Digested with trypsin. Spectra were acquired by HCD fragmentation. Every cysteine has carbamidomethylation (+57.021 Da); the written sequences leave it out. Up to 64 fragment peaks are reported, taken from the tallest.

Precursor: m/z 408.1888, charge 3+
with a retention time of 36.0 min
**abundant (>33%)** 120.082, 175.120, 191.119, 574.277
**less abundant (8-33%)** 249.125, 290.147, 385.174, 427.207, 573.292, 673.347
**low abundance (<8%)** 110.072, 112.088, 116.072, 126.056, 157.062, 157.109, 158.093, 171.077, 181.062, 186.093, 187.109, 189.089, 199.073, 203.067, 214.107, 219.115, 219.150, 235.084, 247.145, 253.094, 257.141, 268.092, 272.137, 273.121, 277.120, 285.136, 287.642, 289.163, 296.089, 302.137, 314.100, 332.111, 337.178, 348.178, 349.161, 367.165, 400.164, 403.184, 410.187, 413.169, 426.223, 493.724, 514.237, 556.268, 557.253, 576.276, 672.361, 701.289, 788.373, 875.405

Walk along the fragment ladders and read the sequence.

Precursor record: m/z 408.1888 | charge 3+ | neutral mass 1221.545 Da.

The y-ion series, read from the C-terminus, with a start of 19.018 (water plus a proton):
y1 175.120: +156.102 = R
y2 290.147: +115.027 = tentatively D
y3 427.207: +137.060 = H
y4 574.277: +147.070 = F
y5 673.347: +99.070 = V
y6 788.373: +115.026 = D
y7 875.405: +87.032 = S
Difference between MH+ and the last y ion: 347.15 = an open gap

Partial sequence: [347.15 Da]SDVFH[115.027 Da]R.

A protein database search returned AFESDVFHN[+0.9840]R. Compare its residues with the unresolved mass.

The gap of 347.15 is AFE, calculated 347.148.
The gap of 115.027 is N[+0.9840], calculated 115.027.
Whole peptide: calculated 1221.541 Da, measured 1221.545.

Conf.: very high, 99%
Fragment annotation:
imm. H: 110.072
imm. R-NH3: 112.088
imm. F: 120.082
y_1-H2O: 157.109
y_1-NH3: 158.093
y_1: 175.120
a_2: 191.119
SD internal: 203.067
y_3 2+: 214.107
b_2: 219.115
VF-CO internal: 219.150
VF internal: 247.145
FE-CO internal: 249.125
HN[+0.9840] internal: 253.094
FH-CO internal: 257.141
y_2-H2O: 272.137
y_2-NH3: 273.121
FE internal: 277.120
FH internal: 285.136
y_4 2+: 287.642
y_2: 290.147
SDV internal: 302.137
ESD-H2O internal: 314.100
ESD internal: 332.111
y_5 2+: 337.178
FHN[+0.9840] internal: 400.164
y_3: 427.207
y_8-H2O 2+: 493.724
y_4-H2O: 556.268
y_4-NH3: 557.253
y_4: 574.277
y_5: 673.347
y_6: 788.373
y_7: 875.405